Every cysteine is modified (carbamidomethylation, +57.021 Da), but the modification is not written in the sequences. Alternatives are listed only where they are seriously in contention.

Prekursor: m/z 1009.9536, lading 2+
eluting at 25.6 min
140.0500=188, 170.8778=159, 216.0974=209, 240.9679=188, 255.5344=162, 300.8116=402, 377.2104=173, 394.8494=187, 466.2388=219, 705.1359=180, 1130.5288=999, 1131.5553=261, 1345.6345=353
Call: SQSAGDQSQPTDTTHTTTR
Confidence: 60%
Observed mass: 2017.893 Da
Ions assigned: {"377.21": "y3", "1130.53": "y10", "1345.63": "y12", "216.10": "b2"}

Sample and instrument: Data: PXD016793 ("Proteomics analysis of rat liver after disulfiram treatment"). The specimen is from Rattus norvegicus. Sample details: strain: Sprague-Dawley; material: liver; treatment: none (standard diet alone); dose: 0 mg/kg body weight; medium: standard diet; time: 12 weeks. The sample was digested using trypsin. Note that the data were acquired on Q Exactive with HCD fragmentation.